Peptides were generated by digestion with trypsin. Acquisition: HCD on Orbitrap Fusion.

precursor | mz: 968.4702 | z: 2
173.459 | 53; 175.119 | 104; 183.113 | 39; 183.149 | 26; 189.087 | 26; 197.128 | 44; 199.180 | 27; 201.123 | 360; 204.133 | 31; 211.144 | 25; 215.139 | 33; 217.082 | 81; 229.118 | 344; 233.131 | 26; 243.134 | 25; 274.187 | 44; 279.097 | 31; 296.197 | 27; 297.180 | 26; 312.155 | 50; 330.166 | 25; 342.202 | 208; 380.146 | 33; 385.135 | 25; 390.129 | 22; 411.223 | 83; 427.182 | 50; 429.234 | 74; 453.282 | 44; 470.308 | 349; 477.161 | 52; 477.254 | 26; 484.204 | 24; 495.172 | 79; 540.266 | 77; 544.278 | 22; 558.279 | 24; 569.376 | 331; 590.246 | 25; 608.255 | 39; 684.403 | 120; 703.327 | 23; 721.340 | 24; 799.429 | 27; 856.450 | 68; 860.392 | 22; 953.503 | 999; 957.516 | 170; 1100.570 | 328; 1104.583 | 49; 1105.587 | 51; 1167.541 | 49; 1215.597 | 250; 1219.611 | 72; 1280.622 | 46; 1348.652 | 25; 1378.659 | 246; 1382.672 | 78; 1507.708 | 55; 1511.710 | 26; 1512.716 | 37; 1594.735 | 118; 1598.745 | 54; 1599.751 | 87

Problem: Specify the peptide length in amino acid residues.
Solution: A total of 17 residues.

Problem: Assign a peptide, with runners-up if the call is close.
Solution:
#1 DLLSEYDFPGDDVPVVR (0.99)

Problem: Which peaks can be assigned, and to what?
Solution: {"953.503": "y9", "201.123": "a2", "470.308": "y4", "229.118": "b2", "569.376": "y5", "1100.570": "y10", "1215.597": "y11", "1378.659": "y12", "342.202": "b3", "684.403": "y6", "1594.735": "y14", "175.119": "y1", "411.223": "b4-H2O", "217.082": "internal SE", "495.172": "internal SEYD", "540.266": "b5-H2O", "429.234": "b4", "856.450": "y8", "1507.708": "y13", "427.182": "internal DDVP", "312.155": "internal DVP", "197.128": "internal VP", "453.282": "y4-NH3", "274.187": "y2", "380.146": "internal SEY", "279.097": "internal YD", "799.429": "y7", "296.197": "internal VPV", "189.087": "internal SE-CO", "477.254": "y9^2", "330.166": "internal LSE", "385.135": "internal PGDD", "558.279": "b5", "721.340": "b6", "484.204": "internal PGDDV", "703.327": "b6-H2O"}

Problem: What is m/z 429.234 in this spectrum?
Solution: Peak at m/z 429.234, assigned b4: the first 4 residues (DLLS), charge 1+.

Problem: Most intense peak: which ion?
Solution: m/z 953.503 is y9: the last 9 residues (PGDDVPVVR), charge 1+.

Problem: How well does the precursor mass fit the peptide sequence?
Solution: Theory gives m/z 968.4704; the error is then -0.2 ppm.

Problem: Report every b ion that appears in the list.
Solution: b2, b3, b4, b5 and b6.